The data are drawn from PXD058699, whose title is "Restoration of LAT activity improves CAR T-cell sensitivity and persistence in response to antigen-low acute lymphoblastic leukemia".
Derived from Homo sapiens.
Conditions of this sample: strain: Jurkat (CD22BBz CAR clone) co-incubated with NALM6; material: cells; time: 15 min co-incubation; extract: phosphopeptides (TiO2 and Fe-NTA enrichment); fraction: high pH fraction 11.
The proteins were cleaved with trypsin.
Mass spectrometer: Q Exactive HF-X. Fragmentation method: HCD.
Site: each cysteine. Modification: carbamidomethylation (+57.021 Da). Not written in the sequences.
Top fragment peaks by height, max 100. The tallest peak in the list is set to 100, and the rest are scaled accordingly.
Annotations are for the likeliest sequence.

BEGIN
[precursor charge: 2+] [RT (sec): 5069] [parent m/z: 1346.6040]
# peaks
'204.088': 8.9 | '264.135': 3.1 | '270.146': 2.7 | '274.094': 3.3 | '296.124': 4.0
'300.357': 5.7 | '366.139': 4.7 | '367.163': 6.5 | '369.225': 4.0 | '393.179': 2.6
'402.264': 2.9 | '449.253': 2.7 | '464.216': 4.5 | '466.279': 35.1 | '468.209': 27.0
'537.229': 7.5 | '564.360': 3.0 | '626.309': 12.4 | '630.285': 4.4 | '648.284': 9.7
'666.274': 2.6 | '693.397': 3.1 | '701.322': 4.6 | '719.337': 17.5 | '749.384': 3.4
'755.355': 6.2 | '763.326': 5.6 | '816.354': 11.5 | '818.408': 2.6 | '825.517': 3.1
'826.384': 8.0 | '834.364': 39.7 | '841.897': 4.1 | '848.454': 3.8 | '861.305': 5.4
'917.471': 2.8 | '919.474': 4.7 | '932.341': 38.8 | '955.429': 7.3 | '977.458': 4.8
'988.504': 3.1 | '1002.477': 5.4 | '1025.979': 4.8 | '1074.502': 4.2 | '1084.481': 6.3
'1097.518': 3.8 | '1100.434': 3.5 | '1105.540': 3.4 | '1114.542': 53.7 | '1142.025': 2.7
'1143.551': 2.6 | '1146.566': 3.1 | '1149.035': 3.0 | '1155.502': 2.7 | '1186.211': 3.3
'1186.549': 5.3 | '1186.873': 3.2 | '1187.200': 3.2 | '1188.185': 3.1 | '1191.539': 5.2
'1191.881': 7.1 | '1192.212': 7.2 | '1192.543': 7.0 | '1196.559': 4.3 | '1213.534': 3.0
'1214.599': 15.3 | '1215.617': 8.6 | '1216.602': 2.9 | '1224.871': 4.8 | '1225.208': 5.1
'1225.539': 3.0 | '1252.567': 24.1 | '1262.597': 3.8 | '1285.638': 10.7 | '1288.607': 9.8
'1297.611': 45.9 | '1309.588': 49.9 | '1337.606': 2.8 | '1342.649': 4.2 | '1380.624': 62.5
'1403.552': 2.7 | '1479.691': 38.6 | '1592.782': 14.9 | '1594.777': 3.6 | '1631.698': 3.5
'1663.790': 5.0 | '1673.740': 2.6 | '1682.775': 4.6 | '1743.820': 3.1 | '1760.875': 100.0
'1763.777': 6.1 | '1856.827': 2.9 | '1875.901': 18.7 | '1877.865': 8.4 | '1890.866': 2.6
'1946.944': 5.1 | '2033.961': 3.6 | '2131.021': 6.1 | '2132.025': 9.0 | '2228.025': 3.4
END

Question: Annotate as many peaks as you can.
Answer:
* 369.225 = y3
* 466.279 = y4
* 626.309 = y5
* 755.355 = y6
* 826.384 = y7
* 955.429 = y8
* 1084.481 = y9
* 1155.502 = y10
* 1252.567 = y11
* 1309.588 = y12
* 1380.624 = y13
* 1479.691 = y14
* 1592.782 = y15
* 1663.790 = y16
* 1760.875 = y17
* 1875.901 = y18
* 1946.944 = y19
* 2033.961 = y20
* 2131.021 = y21
* 1114.542 = y22²⁺
* 932.341 = b9
* 1100.434 = b11
* 1213.534 = b12
* 449.253 = y4-NH3
* 1743.820 = y17-NH3
* 1105.540 = y22-H2O²⁺
* 1149.035 = y23-H3PO4²⁺
* 367.163 = b4-H3PO4
* 464.216 = b5-H3PO4
* 719.337 = b8-H3PO4
* 834.364 = b9-H3PO4
* 1214.599 = b13-H3PO4
* 1285.638 = b14-H3PO4
* 1342.649 = b15-H3PO4
* 270.146 = a3
* 1297.611 = parent-H3PO4²⁺
* 1337.606 = parent-H2O²⁺
* 468.209 = internal PPSAD
* 2132.025 = y21+i

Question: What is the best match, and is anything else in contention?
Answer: APES[+79.9663]PPSADPALVAGPAEEAECPPPR [near certain, 99%]

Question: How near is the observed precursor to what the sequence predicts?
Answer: Calculation gives m/z 1346.6017, hence an error of +1.7 ppm.

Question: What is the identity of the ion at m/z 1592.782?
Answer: That peak, m/z 1592.782, is y15: the last 15 residues (LVAGPAEEAECPPPR), charge 1+.